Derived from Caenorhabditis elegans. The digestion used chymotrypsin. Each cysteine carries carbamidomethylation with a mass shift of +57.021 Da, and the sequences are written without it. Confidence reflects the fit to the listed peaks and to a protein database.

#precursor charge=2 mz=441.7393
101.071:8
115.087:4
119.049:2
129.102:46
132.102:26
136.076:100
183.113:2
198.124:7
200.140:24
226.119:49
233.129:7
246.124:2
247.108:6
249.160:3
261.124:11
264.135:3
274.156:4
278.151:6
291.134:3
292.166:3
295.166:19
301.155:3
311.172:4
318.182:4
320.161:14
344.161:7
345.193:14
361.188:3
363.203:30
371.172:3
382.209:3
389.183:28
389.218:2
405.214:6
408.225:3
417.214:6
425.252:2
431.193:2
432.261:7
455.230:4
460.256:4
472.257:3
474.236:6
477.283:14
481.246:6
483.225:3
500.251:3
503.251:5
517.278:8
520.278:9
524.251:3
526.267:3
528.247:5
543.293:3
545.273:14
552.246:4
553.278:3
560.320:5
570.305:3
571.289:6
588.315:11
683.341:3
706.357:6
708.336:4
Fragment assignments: 132.102 y1 +L, 295.166 y2 +Y, 520.278 y4 +PQ, 683.341 y5 +Y, 200.140 b2 +AK, 363.203 b3 +Y, 460.256 b4 +P, 588.315 b5 +Q, 405.214 y3-H2O, 503.251 y4-NH3, 183.113 b2-NH3, 345.193 b3-H2O, 570.305 b5-H2O, 571.289 b5-NH3, 432.261 a4, 560.320 a5, 198.124 internal-PQ-CO, 226.119 internal-PQ, 233.129 internal-YP-CO, 261.124 internal-YP, 292.166 internal-KY, 389.183 internal-YPQ, 389.218 internal-KYP, 517.278 internal-KYPQ, 552.246 internal-YPQY, 101.071 imm(Q), 136.076 imm(Y)
Matches: {"AKYPQYL": 0.70, "KAYPQYI": 0.25}
Precursor neutral mass: 881.464 Da